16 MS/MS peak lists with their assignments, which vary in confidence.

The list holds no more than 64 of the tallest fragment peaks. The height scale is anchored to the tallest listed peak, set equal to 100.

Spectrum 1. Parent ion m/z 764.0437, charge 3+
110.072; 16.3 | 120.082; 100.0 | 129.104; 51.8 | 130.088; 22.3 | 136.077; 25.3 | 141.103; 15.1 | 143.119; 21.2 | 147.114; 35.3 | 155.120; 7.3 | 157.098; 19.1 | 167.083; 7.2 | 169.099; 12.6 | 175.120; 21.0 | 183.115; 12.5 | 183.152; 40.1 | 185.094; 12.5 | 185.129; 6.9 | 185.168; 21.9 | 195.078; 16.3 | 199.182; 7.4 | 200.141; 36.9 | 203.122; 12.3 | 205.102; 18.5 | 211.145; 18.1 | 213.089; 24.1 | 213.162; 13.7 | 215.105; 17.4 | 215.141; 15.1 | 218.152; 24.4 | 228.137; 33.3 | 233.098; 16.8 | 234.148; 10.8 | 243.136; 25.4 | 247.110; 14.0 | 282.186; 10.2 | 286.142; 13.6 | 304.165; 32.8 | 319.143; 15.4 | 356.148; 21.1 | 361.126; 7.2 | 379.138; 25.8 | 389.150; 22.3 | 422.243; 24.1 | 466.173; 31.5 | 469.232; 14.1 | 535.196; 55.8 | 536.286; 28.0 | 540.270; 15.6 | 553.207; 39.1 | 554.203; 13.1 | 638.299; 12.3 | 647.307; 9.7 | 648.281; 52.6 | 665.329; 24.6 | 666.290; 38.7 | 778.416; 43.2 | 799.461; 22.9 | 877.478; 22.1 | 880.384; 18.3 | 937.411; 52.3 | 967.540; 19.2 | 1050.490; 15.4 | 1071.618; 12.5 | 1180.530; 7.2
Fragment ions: no assignments
Peptide call: none found

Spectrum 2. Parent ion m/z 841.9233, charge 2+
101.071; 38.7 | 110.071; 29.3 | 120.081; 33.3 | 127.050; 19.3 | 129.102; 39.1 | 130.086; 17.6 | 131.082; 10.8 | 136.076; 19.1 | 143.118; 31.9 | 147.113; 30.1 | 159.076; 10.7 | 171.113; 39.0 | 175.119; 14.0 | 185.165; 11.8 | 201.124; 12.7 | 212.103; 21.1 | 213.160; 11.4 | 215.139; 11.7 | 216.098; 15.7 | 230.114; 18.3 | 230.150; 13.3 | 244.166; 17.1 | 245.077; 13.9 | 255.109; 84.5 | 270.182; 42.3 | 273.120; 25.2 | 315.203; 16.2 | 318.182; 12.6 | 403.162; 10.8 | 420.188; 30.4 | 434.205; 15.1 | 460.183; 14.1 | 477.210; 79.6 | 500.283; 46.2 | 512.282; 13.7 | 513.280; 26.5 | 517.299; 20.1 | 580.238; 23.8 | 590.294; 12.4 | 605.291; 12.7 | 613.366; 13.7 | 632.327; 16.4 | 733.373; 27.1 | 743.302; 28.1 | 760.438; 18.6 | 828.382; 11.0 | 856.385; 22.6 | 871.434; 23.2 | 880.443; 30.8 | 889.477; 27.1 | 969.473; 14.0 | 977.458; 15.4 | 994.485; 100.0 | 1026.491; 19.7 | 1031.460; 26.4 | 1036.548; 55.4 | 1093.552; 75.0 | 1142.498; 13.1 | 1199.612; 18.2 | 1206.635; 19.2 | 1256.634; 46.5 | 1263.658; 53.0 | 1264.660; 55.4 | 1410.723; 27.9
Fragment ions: y1 at 147.113 | y4 at 517.299 | y5 at 632.327 | y6 at 733.373 | y7 at 880.443 | y8 at 994.485 | y9 at 1093.552 | y10 at 1206.635 | y11 at 1263.658 | y12 at 1410.723 | y1-H2O at 129.102 | y1-NH3 at 130.086 | y8-NH3 at 977.458 | int GLV at 270.182 | int FGL at 318.182 | imm Q at 101.071 | imm F at 120.081 | y11 13C at 1264.660
Peptide call: (+42.01)-TQ(+0.98)FGLVNFTDEQIK
Estimated confidence: 90%
Mods: acetylation on the N-terminus and deamidation on Q2 | Chemical formula: C76H115N17O26 | Calculated monoisotopic mass: 1681.8199 Da

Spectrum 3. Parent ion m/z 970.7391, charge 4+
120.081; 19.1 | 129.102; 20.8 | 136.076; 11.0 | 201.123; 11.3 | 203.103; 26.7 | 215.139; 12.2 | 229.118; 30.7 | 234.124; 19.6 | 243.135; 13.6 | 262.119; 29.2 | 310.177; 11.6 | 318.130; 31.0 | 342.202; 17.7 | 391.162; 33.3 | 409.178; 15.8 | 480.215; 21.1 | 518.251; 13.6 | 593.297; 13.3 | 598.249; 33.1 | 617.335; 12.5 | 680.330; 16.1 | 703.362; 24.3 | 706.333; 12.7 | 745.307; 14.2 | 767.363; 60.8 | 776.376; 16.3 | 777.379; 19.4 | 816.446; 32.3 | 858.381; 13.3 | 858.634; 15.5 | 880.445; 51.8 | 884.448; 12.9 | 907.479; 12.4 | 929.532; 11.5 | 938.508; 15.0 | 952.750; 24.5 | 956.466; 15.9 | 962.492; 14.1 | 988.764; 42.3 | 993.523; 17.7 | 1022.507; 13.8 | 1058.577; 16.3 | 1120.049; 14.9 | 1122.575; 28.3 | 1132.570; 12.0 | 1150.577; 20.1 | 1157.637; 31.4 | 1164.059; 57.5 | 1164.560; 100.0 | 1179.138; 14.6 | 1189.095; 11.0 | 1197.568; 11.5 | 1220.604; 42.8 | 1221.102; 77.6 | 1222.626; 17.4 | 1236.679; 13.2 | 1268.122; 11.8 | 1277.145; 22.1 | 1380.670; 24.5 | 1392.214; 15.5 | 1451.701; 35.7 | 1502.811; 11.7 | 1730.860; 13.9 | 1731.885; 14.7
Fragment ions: no assignments
Peptide call: no reliable match

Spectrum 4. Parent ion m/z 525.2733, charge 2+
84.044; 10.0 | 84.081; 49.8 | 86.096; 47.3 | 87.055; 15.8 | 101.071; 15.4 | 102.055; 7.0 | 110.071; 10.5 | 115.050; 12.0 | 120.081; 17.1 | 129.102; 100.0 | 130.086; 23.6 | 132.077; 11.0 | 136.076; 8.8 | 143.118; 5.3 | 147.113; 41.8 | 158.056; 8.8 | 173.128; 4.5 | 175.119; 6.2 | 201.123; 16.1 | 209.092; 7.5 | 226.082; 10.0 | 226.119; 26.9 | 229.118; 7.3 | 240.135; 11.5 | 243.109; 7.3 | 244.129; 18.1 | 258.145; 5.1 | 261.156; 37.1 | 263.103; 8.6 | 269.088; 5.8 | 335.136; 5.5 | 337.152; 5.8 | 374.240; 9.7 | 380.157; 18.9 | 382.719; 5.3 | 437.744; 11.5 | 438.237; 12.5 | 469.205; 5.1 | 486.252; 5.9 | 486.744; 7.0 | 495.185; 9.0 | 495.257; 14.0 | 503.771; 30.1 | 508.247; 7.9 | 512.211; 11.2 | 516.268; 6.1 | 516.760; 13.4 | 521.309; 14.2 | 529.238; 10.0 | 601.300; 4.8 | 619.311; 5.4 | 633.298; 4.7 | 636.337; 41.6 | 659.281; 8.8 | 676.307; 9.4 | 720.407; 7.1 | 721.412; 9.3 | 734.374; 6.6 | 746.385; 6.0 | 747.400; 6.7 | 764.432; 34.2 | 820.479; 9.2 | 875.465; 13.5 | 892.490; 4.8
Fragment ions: y1 at 147.113 | y2 at 261.156 | y3 at 374.240 | y4 at 521.309 | y5 at 636.337 | y6 at 764.432 | y6++ at 382.719 | y7 at 892.490 | y1-H2O at 129.102 | y1-NH3 at 130.086 | y2-NH3 at 244.129 | y5-NH3 at 619.311 | y6-NH3 at 747.400 | y7-NH3 at 875.465 | y7-H2O++ at 437.744 | y7-NH3++ at 438.237 | precursor-NH3++ at 516.268 | imm Q-NH3 at 84.044 | imm K-NH3 at 84.081 | imm L/I at 86.096 | imm N at 87.055 | imm Q at 101.071 | imm F at 120.081 | precursor-NH3++ 13C at 516.760
Peptide call: (+42.01)-NQKDFLNK at M+1
Estimated confidence: 45%
Other candidates: (+42.01)-N(+0.98)QKDFLNK, probability 40%; something unlisted, probability 15%

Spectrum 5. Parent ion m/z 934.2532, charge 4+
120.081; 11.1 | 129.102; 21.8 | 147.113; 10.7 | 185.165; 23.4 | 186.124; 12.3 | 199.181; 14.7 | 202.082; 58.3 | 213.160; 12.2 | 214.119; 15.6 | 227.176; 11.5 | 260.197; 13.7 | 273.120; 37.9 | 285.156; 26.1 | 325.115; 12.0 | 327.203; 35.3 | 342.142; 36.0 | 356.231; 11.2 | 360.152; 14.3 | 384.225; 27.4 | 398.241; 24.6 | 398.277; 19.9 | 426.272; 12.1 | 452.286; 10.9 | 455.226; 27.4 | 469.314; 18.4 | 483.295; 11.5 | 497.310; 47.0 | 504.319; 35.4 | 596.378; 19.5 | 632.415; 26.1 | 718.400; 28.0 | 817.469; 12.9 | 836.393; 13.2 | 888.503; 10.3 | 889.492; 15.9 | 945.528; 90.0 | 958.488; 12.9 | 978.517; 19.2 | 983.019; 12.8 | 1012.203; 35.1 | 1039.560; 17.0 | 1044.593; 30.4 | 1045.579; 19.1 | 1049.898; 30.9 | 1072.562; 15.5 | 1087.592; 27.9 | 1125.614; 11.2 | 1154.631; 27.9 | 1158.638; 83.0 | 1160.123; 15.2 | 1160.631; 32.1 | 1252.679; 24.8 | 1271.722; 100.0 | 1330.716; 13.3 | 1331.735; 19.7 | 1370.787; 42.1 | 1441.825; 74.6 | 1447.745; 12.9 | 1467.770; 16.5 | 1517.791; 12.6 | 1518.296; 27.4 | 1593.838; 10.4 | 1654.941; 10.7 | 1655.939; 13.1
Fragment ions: no assignments
Peptide call: not identified

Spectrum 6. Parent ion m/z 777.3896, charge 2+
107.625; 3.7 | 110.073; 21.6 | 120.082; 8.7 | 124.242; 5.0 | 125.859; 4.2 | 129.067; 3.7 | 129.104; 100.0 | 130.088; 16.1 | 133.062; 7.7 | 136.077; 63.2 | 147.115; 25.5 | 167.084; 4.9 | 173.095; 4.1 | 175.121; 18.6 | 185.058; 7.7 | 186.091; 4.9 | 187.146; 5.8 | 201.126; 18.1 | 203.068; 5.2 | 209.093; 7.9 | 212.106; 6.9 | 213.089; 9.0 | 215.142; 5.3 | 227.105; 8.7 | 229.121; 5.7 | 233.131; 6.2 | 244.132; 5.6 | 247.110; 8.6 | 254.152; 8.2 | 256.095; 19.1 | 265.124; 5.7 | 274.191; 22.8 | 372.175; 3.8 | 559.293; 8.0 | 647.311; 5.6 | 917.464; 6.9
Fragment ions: no assignments
Peptide call: no confident match

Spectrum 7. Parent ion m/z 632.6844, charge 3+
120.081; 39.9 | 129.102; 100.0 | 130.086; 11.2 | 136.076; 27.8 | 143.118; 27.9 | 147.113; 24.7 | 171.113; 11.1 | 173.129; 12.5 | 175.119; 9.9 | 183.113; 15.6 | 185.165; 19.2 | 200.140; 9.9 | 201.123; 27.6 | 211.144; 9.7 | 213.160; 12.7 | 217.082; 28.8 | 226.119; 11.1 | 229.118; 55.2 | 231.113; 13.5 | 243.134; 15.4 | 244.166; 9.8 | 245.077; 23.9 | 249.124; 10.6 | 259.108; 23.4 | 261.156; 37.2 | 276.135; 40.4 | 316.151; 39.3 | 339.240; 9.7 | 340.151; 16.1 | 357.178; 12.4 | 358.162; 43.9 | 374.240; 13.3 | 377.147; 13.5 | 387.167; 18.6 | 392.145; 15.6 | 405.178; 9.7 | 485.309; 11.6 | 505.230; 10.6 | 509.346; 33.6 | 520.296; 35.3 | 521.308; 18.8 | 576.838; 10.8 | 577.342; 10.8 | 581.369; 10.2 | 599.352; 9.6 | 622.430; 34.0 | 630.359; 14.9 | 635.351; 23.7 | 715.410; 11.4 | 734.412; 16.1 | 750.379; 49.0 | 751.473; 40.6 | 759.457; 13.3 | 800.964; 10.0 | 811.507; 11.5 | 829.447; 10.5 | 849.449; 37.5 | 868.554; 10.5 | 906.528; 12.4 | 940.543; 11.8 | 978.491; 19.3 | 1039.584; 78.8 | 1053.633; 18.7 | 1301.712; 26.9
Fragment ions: y1 at 147.113 | y2 at 261.156 | y3 at 374.240 | y4 at 521.308 | y5 at 635.351 | y6 at 750.379 | y7 at 849.449 | y1-H2O at 129.102 | y1-NH3 at 130.086 | imm F at 120.081
Peptide call: (+42.01)-IKNVVRM(+15.99)FVDNFLNK at M+1
Estimated confidence: 90%
Mods: acetylation on the N-terminus and oxidation on M7 | Chemical formula: C86H139N23O23S | Calculated monoisotopic mass: 1894.0135 Da

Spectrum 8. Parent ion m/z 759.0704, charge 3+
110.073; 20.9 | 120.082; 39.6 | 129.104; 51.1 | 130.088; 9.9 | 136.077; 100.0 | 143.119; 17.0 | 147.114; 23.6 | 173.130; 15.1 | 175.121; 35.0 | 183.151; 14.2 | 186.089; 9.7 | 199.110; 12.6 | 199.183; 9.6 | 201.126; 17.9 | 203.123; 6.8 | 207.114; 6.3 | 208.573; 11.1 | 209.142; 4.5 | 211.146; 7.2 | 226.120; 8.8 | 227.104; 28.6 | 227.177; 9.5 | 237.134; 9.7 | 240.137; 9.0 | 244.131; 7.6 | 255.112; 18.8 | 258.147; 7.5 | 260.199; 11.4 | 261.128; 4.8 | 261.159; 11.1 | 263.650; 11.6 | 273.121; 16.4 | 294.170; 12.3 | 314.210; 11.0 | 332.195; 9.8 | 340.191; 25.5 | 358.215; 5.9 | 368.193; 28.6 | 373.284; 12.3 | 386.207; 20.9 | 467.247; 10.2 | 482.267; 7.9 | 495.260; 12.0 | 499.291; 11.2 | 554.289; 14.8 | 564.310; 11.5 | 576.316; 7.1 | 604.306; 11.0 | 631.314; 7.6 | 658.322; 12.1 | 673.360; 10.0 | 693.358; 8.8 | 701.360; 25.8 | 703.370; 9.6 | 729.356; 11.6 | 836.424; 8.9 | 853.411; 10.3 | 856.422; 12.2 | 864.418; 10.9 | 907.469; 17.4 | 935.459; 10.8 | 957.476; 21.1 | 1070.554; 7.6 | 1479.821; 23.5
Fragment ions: no assignments
Peptide call: unidentified

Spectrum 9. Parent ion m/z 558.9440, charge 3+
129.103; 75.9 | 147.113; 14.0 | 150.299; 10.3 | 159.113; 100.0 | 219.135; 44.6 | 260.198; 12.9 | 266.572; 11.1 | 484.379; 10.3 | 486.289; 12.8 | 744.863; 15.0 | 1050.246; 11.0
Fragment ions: no assignments
Peptide call: no reliable match

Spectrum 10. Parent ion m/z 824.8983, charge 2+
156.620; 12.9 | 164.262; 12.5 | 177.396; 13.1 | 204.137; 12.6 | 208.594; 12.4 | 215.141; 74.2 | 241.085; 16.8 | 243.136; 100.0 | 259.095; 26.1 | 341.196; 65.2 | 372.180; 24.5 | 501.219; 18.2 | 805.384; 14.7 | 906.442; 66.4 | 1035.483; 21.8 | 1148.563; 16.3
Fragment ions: no assignments
Peptide call: unknown

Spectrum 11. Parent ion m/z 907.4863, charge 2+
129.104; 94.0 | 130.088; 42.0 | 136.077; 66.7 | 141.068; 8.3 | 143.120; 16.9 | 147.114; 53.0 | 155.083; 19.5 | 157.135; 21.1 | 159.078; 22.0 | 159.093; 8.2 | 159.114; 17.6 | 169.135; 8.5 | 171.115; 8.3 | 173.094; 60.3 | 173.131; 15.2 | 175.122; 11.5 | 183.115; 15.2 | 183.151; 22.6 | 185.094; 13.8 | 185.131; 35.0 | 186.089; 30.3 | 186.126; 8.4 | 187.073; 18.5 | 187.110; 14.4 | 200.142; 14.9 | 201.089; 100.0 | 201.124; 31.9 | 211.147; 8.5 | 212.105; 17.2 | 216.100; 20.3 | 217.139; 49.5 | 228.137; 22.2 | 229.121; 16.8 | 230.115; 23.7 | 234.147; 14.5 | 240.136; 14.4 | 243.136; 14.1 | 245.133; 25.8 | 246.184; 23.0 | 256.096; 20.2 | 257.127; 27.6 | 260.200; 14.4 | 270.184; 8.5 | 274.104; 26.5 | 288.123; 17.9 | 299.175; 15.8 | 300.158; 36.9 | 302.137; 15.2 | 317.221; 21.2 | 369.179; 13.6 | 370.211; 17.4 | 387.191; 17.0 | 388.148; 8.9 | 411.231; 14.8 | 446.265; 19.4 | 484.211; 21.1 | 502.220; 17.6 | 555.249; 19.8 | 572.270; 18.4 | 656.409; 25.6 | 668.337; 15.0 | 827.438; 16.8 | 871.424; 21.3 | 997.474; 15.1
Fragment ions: no assignments
Peptide call: no confident match

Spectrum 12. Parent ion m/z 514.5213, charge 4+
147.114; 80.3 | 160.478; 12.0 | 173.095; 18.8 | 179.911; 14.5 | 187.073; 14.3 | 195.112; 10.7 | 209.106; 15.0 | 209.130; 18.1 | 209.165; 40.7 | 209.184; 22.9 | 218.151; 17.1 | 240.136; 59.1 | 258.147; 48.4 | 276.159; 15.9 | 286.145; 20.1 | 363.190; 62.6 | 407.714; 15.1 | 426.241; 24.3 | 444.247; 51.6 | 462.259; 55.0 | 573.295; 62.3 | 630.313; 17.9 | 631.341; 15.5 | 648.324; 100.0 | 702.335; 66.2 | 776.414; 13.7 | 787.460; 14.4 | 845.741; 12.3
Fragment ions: no assignments
Peptide call: unidentified

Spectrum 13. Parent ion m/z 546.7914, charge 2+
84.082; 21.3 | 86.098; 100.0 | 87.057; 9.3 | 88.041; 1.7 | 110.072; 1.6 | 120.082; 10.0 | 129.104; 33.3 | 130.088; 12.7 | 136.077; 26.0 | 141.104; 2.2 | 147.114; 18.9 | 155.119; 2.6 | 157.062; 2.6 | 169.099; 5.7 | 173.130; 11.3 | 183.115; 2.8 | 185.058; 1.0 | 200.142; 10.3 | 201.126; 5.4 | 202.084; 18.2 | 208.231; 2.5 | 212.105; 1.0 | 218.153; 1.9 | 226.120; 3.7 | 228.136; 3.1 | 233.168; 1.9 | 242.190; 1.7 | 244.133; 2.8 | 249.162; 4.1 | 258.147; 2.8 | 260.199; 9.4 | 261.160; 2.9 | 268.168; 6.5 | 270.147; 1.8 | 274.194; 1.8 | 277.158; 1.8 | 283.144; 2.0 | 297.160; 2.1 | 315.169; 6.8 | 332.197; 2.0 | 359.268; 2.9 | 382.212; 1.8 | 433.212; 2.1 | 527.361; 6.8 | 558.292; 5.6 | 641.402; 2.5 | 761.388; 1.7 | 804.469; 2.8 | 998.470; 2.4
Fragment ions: no assignments
Peptide call: no confident match

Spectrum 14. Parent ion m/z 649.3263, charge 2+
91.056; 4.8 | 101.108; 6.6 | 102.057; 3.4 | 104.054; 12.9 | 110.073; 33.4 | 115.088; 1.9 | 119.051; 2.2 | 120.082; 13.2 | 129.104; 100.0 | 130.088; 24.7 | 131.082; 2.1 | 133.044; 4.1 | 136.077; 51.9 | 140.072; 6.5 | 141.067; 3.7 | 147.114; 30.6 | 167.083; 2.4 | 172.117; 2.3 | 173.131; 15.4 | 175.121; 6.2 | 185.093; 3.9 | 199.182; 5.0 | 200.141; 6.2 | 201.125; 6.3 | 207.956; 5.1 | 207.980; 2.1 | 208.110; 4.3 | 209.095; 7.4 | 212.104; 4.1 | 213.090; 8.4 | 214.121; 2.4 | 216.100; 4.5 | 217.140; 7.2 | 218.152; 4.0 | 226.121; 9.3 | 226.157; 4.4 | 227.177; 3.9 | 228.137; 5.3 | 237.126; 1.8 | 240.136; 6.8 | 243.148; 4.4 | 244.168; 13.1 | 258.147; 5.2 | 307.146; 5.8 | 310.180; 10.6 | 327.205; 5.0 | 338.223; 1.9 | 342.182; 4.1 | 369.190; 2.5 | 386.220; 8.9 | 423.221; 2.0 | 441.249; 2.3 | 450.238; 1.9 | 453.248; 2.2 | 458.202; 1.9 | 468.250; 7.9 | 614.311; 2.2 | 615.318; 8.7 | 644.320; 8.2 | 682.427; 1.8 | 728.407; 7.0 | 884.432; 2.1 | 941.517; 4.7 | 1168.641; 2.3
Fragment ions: no assignments
Peptide call: unidentified

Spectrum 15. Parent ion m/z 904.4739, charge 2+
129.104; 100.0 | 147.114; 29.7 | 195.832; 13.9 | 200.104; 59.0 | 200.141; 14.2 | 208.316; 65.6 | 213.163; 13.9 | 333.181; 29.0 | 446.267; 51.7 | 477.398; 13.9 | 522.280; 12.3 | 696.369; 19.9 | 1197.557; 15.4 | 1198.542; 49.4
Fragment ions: no assignments
Peptide call: not identified

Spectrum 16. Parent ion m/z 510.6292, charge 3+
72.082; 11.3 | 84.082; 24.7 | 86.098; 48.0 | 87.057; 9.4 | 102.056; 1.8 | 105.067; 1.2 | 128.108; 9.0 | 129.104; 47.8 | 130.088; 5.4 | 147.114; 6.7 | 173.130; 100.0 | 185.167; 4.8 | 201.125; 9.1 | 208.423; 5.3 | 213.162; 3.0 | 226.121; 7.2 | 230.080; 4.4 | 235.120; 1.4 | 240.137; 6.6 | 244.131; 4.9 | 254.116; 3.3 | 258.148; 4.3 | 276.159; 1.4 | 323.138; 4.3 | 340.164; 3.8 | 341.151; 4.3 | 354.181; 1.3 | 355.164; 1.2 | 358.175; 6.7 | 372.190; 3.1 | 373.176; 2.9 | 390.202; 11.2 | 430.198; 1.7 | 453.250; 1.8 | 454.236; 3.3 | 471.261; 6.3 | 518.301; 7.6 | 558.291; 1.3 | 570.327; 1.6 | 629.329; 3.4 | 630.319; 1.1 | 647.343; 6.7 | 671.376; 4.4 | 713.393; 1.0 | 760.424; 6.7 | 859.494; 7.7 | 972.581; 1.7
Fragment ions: y1 at 147.114 | y3 at 390.202 | y8 at 859.494 | y9 at 972.581 | b2 at 258.148 | b3 at 373.176 | b4 at 430.198 | b5 at 558.291 | b6 at 671.376 | y1-H2O at 129.104 | y1-NH3 at 130.088 | y2-H2O at 244.131 | y3-H2O at 372.190 | b2-H2O at 240.137 | b3-H2O at 355.164 | imm V at 72.082 | imm K-NH3 at 84.082 | imm L/I at 86.098 | imm E at 102.056
Peptide call: KEN(+0.98)GKLSGVLIQN(+0.98)K
Estimated confidence: 65%
Other candidates: KEN(+0.98)GKLSGVLIQ(+0.98)NK, probability 30%

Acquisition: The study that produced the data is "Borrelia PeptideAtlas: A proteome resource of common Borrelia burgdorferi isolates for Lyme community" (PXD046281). The sample under study is from Borreliella burgdorferi.